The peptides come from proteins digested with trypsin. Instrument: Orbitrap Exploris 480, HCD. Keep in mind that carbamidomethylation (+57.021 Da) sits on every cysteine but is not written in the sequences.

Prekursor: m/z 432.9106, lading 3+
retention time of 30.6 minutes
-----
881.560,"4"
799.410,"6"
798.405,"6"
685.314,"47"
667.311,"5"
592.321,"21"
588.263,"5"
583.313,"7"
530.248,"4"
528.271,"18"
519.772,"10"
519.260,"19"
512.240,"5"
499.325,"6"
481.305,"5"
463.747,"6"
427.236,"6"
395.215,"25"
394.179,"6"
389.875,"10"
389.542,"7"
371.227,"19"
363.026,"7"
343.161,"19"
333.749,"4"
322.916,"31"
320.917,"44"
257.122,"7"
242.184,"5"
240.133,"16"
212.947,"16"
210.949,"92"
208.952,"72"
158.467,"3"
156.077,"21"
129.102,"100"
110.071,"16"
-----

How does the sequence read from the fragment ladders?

The precursor has m/z 432.9106 and charge 3+, which gives a neutral mass of 1295.710 Da.

y series | from C-terminus | start H2O + H+ (19.018):
y1 156.077: +137.059 = H
y2 257.122: +101.045 = T
y3 394.179: +137.057 = H
y5 588.263: +194.084 = a gap that may be G + H (this step gives no order)
y6 685.314: +97.051 = P
y7 798.405: +113.091 = L/I
Last y ion to MH+: 498.31 = an unread stretch

b ions in order from the N-terminus, measured from a proton (1.007):
b2 242.184: +241.177 = a gap that may be K + L/I (this step gives no order)
b3 371.227: +129.043 = E
b4 499.325: +128.098 = K

That gives [gap 241.177]EKLP[gap 194.084]HTH; these steps do not settle the rest. Mass does not tell L from I, so L stands for either.

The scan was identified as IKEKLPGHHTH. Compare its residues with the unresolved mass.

IK accounts for the 241.177 gap (calc. 241.179).
GH accounts for the 194.084 gap (calc. 194.080).
Calculated mass 1295.710 Da; observed 1295.710 Da.

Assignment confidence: 0.99
Annotated peaks:
  156.077 y1 +H
  257.122 y2 +T
  394.179 y3 +H
  588.263 y5 +GH
  685.314 y6 +P
  343.161 y6^2
  798.405 y7 +L
  463.747 y8^2 +K
  528.271 y9^2 +E
  592.321 y10^2 +K
  395.215 y10^3
  242.184 b2 +IK
  371.227 b3 +E
  499.325 b4 +K
  667.311 y6-H2O
  519.260 y9-H2O^2
  583.313 y10-H2O^2
  481.305 b4-H2O
  427.236 precursor-NH3^3
  530.248 internal-PGHHT
  110.071 H immonium
  799.410 y7 M+1